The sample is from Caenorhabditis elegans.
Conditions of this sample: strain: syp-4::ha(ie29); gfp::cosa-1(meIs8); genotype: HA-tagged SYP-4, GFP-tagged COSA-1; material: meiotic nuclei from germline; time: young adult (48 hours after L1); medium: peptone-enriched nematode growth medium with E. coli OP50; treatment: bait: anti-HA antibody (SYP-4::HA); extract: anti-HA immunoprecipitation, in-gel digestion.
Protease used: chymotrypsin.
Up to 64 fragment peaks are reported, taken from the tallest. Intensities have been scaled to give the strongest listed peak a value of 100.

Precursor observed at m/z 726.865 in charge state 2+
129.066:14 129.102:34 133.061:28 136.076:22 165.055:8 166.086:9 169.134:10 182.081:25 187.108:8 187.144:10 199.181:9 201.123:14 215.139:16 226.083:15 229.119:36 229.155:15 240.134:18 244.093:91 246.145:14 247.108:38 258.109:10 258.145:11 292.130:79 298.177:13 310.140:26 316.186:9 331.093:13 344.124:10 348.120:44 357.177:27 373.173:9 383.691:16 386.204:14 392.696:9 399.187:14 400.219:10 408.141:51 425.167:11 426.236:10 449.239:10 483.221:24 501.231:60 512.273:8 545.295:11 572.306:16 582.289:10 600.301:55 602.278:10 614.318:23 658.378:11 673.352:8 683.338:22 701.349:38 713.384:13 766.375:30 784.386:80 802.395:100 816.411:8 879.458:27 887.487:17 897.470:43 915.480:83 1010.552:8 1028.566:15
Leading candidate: GAEKDVTTIIDQY
Match confidence: near certain, 99%
Mods: none; Matched intensity: 71%; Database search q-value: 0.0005; Precursor neutral mass: 1451.715 Da
Marked peaks: 802.395 b8, 244.093 internal DQ, 915.480 b9, 784.386 b8-H2O, 292.130 y2-H2O, 501.231 b5, 600.301 b6, 408.141 y3-NH3, 897.470 b9-H2O, 701.349 b7, 229.119 internal ID, 357.177 internal IDQ, 310.140 y2, 182.081 y1, 483.221 b5-H2O, 136.076 imm(Y), 683.338 b7-H2O, 240.134 internal EK-H2O, 887.487 a9, 572.306 a6, 215.139 internal TI, 1028.566 b10, 386.204 b4, 129.066 b2, 201.123 internal VT, 298.177 internal TTI-H2O, 425.167 y3, 258.145 internal EK, 258.109 b3, 449.239 b9-H2O++, 582.289 b6-H2O, 187.144 internal TI-CO, 373.173 internal EKD, 392.696 b8-H2O++, 316.186 internal TTI, 1010.552 b10-H2O, 673.352 a7